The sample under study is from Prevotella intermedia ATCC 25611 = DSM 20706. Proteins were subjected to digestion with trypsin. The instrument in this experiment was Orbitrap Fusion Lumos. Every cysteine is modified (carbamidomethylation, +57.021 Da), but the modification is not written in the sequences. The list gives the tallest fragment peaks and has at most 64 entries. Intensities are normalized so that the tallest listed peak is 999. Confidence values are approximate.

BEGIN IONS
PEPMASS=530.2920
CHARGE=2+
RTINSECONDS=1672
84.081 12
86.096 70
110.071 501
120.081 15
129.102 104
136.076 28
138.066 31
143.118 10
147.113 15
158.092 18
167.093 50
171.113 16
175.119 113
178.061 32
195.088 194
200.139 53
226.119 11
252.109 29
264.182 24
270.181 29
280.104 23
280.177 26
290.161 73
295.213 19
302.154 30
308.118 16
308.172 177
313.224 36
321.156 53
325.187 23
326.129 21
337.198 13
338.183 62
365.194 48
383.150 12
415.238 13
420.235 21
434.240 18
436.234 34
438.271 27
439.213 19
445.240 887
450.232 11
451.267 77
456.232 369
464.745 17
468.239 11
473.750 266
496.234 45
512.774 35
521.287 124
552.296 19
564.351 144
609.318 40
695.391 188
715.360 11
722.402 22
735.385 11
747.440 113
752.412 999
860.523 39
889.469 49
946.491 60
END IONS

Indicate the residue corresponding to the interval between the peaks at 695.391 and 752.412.
Observed 57.021, residue mass 57.021, matched to glycine (G).

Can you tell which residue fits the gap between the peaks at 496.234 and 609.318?
The peaks are 113.084 apart, matching leucine or isoleucine (L/I) with residue mass 113.084.

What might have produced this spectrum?
LGHGMLIYR, 99%

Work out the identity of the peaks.
752.412 is y6, 445.240 is y7++, 110.071 is immonium H, 473.750 is y8++, 195.088 is int GH, 695.391 is y5, 308.172 is b3, 564.351 is y4, 521.287 is parent-H2O++, 175.119 is y1, 451.267 is y3, 290.161 is b3-H2O, 86.096 is immonium L/I, 338.183 is y2, 946.491 is y8, 321.156 is y2-NH3, 167.093 is int GH-CO, 889.469 is y7, 365.194 is b4, 496.234 is b5, 609.318 is b6, 302.154 is int GML, 252.109 is int GHG, 136.076 is immonium Y, 280.177 is a3, 722.402 is b7, 326.129 is int HGM, 439.213 is int HGML, 434.240 is y3-NH3, 158.092 is y1-NH3, 171.113 is b2, 415.238 is int GMLI, 337.198 is a4, 383.150 is int GHGM, 468.239 is a5, 735.385 is y6-NH3, 143.118 is a2

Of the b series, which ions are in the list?
b2, b3, b4, b5, b6 and b7.